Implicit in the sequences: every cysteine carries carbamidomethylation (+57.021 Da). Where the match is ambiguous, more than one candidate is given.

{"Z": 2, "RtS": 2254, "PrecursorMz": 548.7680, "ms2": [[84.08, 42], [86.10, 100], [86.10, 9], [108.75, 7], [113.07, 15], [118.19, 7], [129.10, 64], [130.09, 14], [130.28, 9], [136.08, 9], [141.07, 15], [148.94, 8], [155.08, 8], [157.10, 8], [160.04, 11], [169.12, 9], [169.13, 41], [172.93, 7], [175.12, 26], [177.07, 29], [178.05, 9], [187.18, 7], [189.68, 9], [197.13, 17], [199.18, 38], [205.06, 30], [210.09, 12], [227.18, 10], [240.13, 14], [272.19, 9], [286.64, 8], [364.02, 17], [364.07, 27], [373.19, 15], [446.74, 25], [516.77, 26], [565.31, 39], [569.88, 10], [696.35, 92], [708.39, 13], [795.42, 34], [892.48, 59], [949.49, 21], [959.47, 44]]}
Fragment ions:
175.12,y1 +R
565.31,y4 +NYL
696.35,y5 +M
795.42,y6 +V
892.48,y7 +P
446.74,y7²⁺
949.49,y8 +G
205.06,b2 +M[+15.9949]G
141.07,b2-CH4SO
177.07,a2
516.77,precursor-CH4SO²⁺
155.08,internal GP
169.13,internal PV-CO
197.13,internal PV
86.10,Imm-L/I
136.08,Imm-Y
Shortlist:
- M[+15.9949]GPVMNYLR [99%]
Mods: oxidation on M1; Elemental formula: C47H77N13O13S2; Calculated monoisotopic mass: 1095.5205 Da; Mass error: +0.8 ppm; Explained intensity: 56%; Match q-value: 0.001; Species: Arabidopsis thaliana; Observed mass: 1095.521 Da; Order taken from the database: N6-L8

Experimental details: The origin of the sample is Arabidopsis thaliana. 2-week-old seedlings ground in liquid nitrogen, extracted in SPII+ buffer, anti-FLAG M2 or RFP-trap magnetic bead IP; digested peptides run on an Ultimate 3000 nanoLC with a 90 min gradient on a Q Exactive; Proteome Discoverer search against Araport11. Sample conditions: strain: Col-0; material: seedlings; time: 2 weeks old. Proteolysis: trypsin. Acquisition details: instrument Q Exactive, fragmentation HCD.